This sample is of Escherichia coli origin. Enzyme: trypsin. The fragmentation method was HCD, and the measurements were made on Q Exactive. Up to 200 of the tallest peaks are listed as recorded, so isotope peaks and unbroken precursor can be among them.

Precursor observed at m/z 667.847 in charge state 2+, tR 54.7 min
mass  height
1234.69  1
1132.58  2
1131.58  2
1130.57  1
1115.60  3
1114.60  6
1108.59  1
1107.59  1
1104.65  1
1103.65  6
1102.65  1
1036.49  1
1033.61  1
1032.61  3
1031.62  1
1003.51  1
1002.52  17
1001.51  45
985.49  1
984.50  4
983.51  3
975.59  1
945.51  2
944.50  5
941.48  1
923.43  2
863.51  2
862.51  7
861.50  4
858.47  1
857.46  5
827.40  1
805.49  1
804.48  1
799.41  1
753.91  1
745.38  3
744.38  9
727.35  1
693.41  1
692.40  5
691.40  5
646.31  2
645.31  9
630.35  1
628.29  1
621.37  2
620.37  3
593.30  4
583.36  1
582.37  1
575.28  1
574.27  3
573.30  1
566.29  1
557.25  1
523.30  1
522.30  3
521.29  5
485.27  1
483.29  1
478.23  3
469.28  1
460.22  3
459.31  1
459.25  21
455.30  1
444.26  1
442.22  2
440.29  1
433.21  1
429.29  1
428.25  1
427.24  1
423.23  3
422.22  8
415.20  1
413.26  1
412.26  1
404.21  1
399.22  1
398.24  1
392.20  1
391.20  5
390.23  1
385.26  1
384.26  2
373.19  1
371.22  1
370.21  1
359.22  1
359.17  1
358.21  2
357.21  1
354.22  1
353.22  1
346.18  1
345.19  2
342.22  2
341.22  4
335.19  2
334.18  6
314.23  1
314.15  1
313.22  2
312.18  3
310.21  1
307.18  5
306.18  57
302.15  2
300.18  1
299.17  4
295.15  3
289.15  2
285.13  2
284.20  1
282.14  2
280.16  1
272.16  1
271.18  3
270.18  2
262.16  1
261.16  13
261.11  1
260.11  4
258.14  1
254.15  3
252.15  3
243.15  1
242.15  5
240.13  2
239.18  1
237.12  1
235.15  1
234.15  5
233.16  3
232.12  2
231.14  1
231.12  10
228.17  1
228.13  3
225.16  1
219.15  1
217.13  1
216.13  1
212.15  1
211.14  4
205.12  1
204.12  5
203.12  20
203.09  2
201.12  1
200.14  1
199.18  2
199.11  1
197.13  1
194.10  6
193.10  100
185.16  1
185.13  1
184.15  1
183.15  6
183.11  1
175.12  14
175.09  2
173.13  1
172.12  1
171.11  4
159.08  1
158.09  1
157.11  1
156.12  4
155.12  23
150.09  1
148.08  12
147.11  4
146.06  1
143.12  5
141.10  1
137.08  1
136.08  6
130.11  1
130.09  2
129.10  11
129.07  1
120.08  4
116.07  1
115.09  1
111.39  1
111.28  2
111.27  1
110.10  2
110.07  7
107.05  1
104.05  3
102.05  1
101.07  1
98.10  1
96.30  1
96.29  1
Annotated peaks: 110.07 Imm-H, 120.08 Imm-F, 136.08 Imm-Y, 137.08 Imm-Y M+1, 143.12 internal IG-CO, 157.11 y1-H2O, 158.09 y1-NH3, 171.11 internal IG, 172.12 internal IG M+1, 173.13 internal SL-CO, 175.12 y1, 183.11 internal SL-H2O, 193.10 a1, 194.10 a1 M+1, 201.12 internal SL, 240.13 internal IGS-H2O, 258.14 internal IGS, 284.20 internal LVA, 285.13 internal FH, 295.15 y2-NH3, 306.18 a2, 307.18 a2 M+1, 312.18 y2, 314.15 y5-H2O++, 334.18 b2, 357.21 internal GSLV, 391.20 b3, 392.20 b3 M+1, 433.21 internal VADF, 442.22 y3-NH3, 459.25 y3, 460.22 b4-H2O, 478.23 b4, 557.25 y4-NH3, 573.30 b5-H2O, 574.27 y4, 628.29 y5-NH3, 645.31 y5, 646.31 y5 M+1, 727.35 y6-NH3, 744.38 y6, 745.38 y6 M+1, 857.46 y7, 858.47 y7 M+1, 944.50 y8, 945.51 y8 M+1, 983.51 y9-H2O, 984.50 y9-NH3, 1001.51 y9, 1002.52 y9 M+1, 1003.51 y9 M+2, 1114.60 y10, 1115.60 y10 M+1
Best hit: (+57.02)-YIGSLVADFHR (favoured, 80%)
Precursor neutral mass: 1333.679 Da